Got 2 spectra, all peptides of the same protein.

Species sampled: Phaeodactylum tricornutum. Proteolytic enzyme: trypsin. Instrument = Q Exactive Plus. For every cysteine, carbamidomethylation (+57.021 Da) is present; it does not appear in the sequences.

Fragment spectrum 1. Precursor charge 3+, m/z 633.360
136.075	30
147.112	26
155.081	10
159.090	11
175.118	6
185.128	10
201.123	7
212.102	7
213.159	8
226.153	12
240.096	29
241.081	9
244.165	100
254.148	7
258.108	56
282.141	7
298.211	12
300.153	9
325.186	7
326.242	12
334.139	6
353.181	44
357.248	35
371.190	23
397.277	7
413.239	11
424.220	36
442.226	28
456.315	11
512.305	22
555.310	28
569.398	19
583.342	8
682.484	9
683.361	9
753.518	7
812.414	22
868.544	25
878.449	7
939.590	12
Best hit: EQLAIQEFADALLVIPK, 0.99
Matched peaks:
147.112 y1
185.128 internal LA
213.159 internal LV
226.153 y2-H2O
240.096 b2-H2O
241.081 b2-NH3
244.165 y2
258.108 b2
298.211 internal LAI
300.153 internal DAL
326.242 internal LLV
334.139 internal FAD
353.181 b3-H2O
357.248 y3
371.190 b3
397.277 internal ALLV
413.239 internal DALL
424.220 b4-H2O
442.226 b4
456.315 y4
555.310 b5
569.398 y5
682.484 y6
683.361 b6
753.518 y7
812.414 b7
868.544 y8
939.590 y9

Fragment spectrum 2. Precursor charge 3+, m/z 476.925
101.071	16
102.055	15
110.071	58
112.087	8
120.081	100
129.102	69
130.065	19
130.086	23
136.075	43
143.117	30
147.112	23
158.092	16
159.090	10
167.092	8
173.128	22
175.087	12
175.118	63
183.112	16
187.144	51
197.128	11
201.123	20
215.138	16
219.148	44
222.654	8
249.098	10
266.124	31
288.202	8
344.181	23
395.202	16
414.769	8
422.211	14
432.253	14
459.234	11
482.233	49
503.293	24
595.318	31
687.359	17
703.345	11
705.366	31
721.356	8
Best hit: NGIHPTTILSGYR, 0.99
Matched peaks:
110.071 imm. H
112.087 imm. R-NH3
136.075 imm. Y
158.092 y1-NH3
175.118 y1
395.202 y3
422.211 b4
482.233 y4
595.318 y5
703.345 b7-H2O
721.356 b7

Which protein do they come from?
T-complex protein 1 subunit alpha (PTTT1_LOCUS53439, A0A8J9X7J5).

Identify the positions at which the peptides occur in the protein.
NGIHPTTILSGYR (105-117), EQLAIQEFADALLVIPK (437-453).

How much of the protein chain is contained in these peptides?
In residues: 30 of 542, or 6%.